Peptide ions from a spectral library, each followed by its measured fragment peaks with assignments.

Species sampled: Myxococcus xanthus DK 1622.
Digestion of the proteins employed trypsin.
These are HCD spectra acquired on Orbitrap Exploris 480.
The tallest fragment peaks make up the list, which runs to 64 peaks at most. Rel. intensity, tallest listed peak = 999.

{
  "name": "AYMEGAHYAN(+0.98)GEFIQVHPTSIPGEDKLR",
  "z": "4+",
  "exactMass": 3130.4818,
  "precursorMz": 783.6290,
  "masses": [261.089, 267.116, 366.148, 407.725, 416.298, 526.208, 531.327, 558.225, 606.833, 649.316, 666.357, 675.363, 689.272, 717.390, 724.910, 725.103, 725.356, 725.604, 760.312, 765.871, 766.119, 766.372, 778.356, 779.903, 780.413, 788.923, 814.442, 837.094, 843.373, 845.470, 875.328, 877.428, 879.777, 882.507, 883.511, 908.102, 916.788, 919.008, 922.791, 923.126, 960.450, 960.809, 961.462, 966.473, 968.127, 990.515, 994.413, 1012.034, 1012.537, 1020.830, 1021.163, 1033.518, 1069.556, 1103.000, 1103.496, 1105.073, 1106.546, 1150.527, 1151.028, 1186.602, 1212.659, 1295.507, 1349.717, 1548.661],
  "heights": [53, 67, 68, 697, 102, 63, 48, 71, 168, 76, 53, 157, 100, 138, 55, 77, 150, 164, 136, 72, 114, 154, 137, 54, 70, 107, 497, 110, 112, 122, 53, 117, 209, 48, 59, 54, 104, 105, 296, 576, 89, 106, 111, 999, 82, 103, 49, 108, 148, 84, 247, 55, 196, 58, 88, 185, 56, 68, 108, 119, 453, 67, 84, 52],
  "label": ["internal-ME", "", "b3+", "y7++", "y3+", "", "y4+", "", "y11++", "", "y12-H2O++", "y12++", "", "y6+", "y13++", "y26++++", "y26++++ M+1", "y26++++ M+2", "b7+", "y27++++", "y27++++ M+1", "y27++++ M+2", "", "", "y14-NH3++", "y14++", "y7+", "y22+++", "", "y15++", "", "", "y24+++", "", "", "", "", "y16++", "y25+++", "y25+++ M+1", "", "", "", "y26+++", "", "", "b9+", "y18++", "y18++ M+1", "y27+++", "y27+++ M+1", "", "y19++", "b20++", "b20++ M+1", "y20++", "", "b21-H2O++", "b21-NH3++", "y21++", "y11+", "b12+", "y12+", ""]
}
Reliability: probable

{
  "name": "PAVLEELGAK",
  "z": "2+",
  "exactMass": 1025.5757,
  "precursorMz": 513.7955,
  "masses": [259.093, 268.166, 275.171, 282.181, 301.153, 301.186, 342.203, 353.255, 371.191, 372.177, 380.218, 381.251, 388.256, 413.240, 429.197, 471.246, 472.242, 485.259, 499.291, 500.227, 504.788, 510.295, 517.298, 542.282, 584.329, 599.304, 613.320, 628.330, 639.335, 641.352, 646.341, 684.388, 712.388, 741.416, 752.423, 759.425, 783.427, 809.441, 840.487, 858.494, 911.521, 929.530],
  "heights": [22, 505, 192, 10, 11, 12, 16, 46, 10, 63, 11, 68, 191, 12, 12, 31, 11, 19, 23, 18, 16, 33, 139, 35, 12, 16, 23, 45, 52, 14, 385, 11, 30, 13, 11, 821, 13, 22, 15, 999, 13, 742],
  "label": ["internal-EE", "b3+", "y3+", "", "", "", "internal-VLE", "a4+", "internal-ELGA", "internal-LEE", "y7++", "b4+", "y4+", "internal-AVLE", "internal-EELG", "internal-VLEE", "", "internal-LEEL", "y5-H2O+", "", "precursor-H2O++", "b5+", "y5+", "", "", "", "", "y6-H2O+", "b6+", "", "y6+", "", "", "y7-H2O+", "b7+", "y7+", "", "b8+", "y8-H2O+", "y8+", "y9-H2O+", "y9+"]
}
Reliability: confident

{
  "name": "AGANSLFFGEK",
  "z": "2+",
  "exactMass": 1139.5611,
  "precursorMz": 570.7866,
  "masses": [251.151, 269.125, 322.186, 324.130, 328.187, 333.177, 334.139, 349.202, 358.209, 407.276, 435.271, 460.242, 462.239, 462.730, 471.909, 472.243, 480.245, 506.310, 509.604, 509.937, 527.355, 545.799, 562.279, 584.284, 587.317, 603.311, 616.346, 621.336, 627.314, 634.307, 637.820, 638.829, 643.314, 670.448, 685.427, 690.847, 697.377, 698.366, 699.309, 707.360, 715.410, 740.399, 745.459, 763.899, 768.404, 782.915, 783.406, 796.452, 812.403, 813.392, 814.466, 827.429, 830.436, 913.535, 924.444, 941.472, 943.517, 944.488, 959.482, 996.515, 1030.511, 1069.527, 1090.594, 1130.548],
  "heights": [236, 50, 63, 61, 48, 90, 44, 42, 999, 74, 92, 95, 43, 42, 250, 207, 145, 46, 173, 155, 85, 80, 58, 42, 52, 77, 59, 88, 217, 91, 51, 272, 60, 52, 192, 44, 46, 46, 163, 340, 196, 151, 82, 132, 120, 75, 45, 50, 93, 50, 309, 199, 189, 109, 52, 181, 83, 47, 46, 173, 54, 61, 53, 69],
  "label": ["", "", "", "", "", "y3+", "", "", "", "", "", "", "y4-H2O+", "y8-NH3++", "", "", "y4+", "", "", "", "", "", "precursor-NH3++", "", "", "", "", "", "y5+", "", "", "", "b7-H2O+", "", "", "", "", "", "", "", "", "y6+", "", "", "", "", "", "", "", "", "", "y7+", "", "", "y8-NH3+", "y8+", "", "", "", "", "", "y10+", "", ""]
}
Reliability: confident